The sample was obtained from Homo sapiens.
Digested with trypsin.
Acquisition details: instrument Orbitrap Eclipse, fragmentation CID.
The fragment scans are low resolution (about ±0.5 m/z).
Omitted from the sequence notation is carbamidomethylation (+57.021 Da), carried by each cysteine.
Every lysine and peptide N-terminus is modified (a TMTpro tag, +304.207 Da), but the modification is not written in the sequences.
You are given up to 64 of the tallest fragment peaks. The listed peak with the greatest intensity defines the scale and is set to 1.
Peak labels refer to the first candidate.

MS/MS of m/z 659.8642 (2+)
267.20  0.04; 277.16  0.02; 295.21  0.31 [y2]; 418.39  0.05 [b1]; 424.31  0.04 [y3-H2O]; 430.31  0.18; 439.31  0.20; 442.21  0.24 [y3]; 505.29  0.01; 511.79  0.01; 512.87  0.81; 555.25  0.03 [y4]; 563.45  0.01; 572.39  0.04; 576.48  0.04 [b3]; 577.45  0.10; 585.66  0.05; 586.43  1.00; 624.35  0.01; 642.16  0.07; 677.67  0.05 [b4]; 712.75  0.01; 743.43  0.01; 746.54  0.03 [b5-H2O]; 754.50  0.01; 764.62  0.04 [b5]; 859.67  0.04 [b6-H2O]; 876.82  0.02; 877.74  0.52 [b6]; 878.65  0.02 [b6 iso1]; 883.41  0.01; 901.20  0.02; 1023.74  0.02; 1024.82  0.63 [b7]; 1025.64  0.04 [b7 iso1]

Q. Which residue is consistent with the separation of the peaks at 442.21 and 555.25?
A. The step is 113.04; leucine or isoleucine (L/I) has residue mass 113.08 and matches it.

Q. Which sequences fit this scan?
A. ISATSIFFE (prob. 0.99)

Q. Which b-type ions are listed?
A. b1, b3, b4, b5, b6 and b7.